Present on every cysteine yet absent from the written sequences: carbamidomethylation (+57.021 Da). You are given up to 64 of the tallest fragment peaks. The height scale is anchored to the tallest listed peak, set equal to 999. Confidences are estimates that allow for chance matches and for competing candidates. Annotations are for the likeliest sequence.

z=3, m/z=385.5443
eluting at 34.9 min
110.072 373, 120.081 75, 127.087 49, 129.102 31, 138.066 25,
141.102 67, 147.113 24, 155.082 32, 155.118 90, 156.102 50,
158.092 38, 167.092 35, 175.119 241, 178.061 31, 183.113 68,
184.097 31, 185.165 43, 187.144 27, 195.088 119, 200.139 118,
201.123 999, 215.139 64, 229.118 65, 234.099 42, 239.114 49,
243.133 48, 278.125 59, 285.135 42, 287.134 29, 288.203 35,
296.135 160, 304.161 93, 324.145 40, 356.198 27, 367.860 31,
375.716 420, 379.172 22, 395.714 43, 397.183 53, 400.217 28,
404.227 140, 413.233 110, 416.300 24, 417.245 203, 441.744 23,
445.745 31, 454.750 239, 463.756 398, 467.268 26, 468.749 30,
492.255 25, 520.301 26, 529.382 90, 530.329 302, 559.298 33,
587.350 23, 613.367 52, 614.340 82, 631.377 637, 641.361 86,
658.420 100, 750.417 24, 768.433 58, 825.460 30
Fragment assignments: y1 at 175.119 | y2 at 304.161 | y3 at 417.245 | y4 at 530.329 | y5 at 631.377 | y6 at 768.433 | y7 at 825.460 | y7^2+ at 413.233 | y8^2+ at 463.756 | y9^2+ at 520.301 | b2 at 229.118 | y1-17 at 158.092 | y2-17 at 287.134 | y3-17 at 400.217 | y5-18 at 613.367 | y6-18^2+ at 375.716 | y7-18^2+ at 404.227 | y8-18^2+ at 454.750 | a2 at 201.123 | int(GH-28) at 167.092 | int(IT-28) at 187.144 | int(GH) at 195.088 | int(IT) at 215.139 | int(HT) at 239.114 | int(LE) at 243.133 | int(TGH-18) at 278.125 | int(TGH) at 296.135 | int(TGHT) at 397.183 | immonium H at 110.072
Peptide candidates: {"N[Deamidated]ITGHTLLER": "secure, 99%"}
Error: +1.7 ppm | Share of listed intensity explained: 76% | Protein match: Malonate--CoA ligase ACSF3, mitochondrial (ACSF3, Q4G176) | Position in protein: 345-354 | Organism: Homo sapiens | Residues the ladder does not order: none

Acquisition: Species of origin: Homo sapiens. The proteins underwent trypsin digestion. How were the ions fragmented? By HCD.